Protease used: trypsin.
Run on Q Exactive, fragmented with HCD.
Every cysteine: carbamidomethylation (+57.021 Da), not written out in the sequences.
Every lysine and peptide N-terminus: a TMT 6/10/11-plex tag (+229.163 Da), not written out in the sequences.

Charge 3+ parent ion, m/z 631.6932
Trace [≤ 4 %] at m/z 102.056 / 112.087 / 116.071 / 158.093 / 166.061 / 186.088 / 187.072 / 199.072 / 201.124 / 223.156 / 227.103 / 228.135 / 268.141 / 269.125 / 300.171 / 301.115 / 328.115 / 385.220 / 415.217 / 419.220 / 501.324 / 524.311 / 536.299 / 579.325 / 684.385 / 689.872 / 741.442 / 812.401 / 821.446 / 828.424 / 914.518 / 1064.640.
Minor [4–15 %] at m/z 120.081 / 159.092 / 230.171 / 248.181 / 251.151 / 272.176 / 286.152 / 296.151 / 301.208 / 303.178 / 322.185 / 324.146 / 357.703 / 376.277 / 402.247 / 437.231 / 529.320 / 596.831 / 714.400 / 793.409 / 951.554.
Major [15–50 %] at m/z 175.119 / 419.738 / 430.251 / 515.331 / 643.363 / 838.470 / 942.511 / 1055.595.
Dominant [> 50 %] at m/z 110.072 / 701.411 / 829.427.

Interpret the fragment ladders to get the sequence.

Charge 3+ and m/z 631.6932 put the neutral mass of the precursor at 1892.058 Da.

Here is the y series, read from the C-terminus and starting from water plus a proton (19.018):
y1 175.119: +156.101 = R
y2 303.178: +128.059 = Q
y3 402.247: +99.069 = V
y4 515.331: +113.084 = L/I
y5 701.411: +186.080 = W
y6 838.470: +137.059 = H
y7 951.554: +113.084 = L/I
y8 1064.640: +113.086 = L/I
How far from the last y ion to MH+? 828.43 = an unread stretch

With a proton (1.007) as the starting point, the b ladder from the N-terminus reads:
b1 301.208: +300.201 = A with the terminal +229.16
b2 430.251: +129.043 = E
b3 529.320: +99.069 = V
b4 643.363: +114.043 = N
b5 714.400: +71.037 = A
b6 829.427: +115.027 = D
b7 942.511: +113.084 = L/I
b8 1055.595: +113.084 = L/I

For the matched peptide, AEVNADIIHWIVQR, the calculated mass is 1892.047 Da. The ladders do not distinguish L from I.

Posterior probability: 99%
Explained peaks:
- y(1), 175.12
- y(2), 303.18
- y(3), 402.25
- y(4), 515.33
- y(5), 701.41
- y(6), 838.47
- y(6)^2, 419.74
- y(7), 951.55
- y(8), 1064.64
- b(1), 301.21
- b(2), 430.25
- b(3), 529.32
- b(4), 643.36
- b(5), 714.40
- b(6), 829.43
- b(7), 942.51
- b(8), 1055.60
- b(9)^2, 596.83
- b(10)^2, 689.87
- y(1)-17, 158.09
- y(2)-17, 286.15
- y(3)-17, 385.22
- y(5)-17, 684.39
- y(6)-17, 821.45
- y(8)-17^2, 524.31
- b(6)-17, 812.40
- a(3), 501.32
- a(7), 914.52
- NA internal, 186.09
- AD internal, 187.07
- IH-28 internal, 223.16
- VQ internal, 228.14
- IH internal, 251.15
- WI-28 internal, 272.18
- HW-28 internal, 296.15
- WI internal, 300.17
- NAD internal, 301.12
- HW internal, 324.15
- IHW internal, 437.23
- HWIV internal, 536.30
- imm E, 102.06
- imm H, 110.07
- imm R-17, 112.09
- imm W, 159.09
- whole tag, 230.17